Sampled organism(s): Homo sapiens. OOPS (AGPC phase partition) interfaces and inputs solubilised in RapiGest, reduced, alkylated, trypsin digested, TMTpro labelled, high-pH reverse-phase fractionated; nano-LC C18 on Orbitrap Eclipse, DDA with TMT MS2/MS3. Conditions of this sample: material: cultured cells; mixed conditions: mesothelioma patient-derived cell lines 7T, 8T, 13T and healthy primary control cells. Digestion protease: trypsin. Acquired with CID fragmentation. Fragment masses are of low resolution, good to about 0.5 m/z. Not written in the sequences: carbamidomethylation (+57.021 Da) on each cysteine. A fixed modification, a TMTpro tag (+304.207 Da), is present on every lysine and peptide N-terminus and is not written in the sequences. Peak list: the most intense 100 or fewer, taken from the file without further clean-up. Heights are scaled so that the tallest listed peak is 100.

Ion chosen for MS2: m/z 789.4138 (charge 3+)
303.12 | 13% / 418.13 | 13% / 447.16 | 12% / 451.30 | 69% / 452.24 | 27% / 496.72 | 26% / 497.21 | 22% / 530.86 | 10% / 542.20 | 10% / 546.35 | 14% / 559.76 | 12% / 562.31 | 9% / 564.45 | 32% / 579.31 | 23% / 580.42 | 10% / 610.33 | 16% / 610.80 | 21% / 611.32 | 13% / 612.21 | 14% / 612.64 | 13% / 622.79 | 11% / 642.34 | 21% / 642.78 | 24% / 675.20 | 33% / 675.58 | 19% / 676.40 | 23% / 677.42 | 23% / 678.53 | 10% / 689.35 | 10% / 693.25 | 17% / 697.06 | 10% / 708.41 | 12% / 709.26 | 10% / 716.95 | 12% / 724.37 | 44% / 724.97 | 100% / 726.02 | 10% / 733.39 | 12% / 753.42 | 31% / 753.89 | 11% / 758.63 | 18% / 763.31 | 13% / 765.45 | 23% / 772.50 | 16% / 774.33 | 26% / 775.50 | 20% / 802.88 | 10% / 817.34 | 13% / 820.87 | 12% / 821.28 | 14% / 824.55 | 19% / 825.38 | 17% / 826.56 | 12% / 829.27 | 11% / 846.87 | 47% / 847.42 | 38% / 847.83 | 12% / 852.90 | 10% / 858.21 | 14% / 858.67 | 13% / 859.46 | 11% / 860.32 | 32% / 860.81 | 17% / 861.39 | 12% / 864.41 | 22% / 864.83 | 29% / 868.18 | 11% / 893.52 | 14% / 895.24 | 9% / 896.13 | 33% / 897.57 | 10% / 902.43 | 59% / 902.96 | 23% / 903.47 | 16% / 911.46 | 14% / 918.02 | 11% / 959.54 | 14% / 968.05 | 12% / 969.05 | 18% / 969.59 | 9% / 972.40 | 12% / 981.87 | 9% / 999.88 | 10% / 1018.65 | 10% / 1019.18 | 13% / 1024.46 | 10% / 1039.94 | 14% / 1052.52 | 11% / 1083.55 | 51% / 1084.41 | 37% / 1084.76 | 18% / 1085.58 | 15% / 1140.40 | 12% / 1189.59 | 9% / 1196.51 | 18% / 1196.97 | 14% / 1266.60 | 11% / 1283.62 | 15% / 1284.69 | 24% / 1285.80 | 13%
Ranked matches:
#1 DSGLFCVPLTALLEQDQR (confidence 0.99)
Molecular formula: C97[13C]7H169N25[15N]2O33S
Theoretical neutral mass: 2365.2272 Da
Precursor error: -3.2 ppm
Explained intensity: 28%
Source protein: Rho GTPase-activating protein 18 (ARHGAP18, Q8N392)
Measured neutral mass: 2365.220 Da
Fragment assignments:
- y2, 303.12
- y3, 418.13
- y5, 675.20
- y7++, 451.30
- y8, 972.40
- y11, 1283.62
- y11++, 642.34
- y15++, 902.43
- b3, 564.45
- b4, 677.42
- b5, 824.55
- b7, 1083.55
- b11++, 733.39
- b13++, 846.87
- b11-H2O++, 724.37
- y4 or b3-H2O, 546.35
- b4 iso1, 678.53
- b7 iso1, 1084.41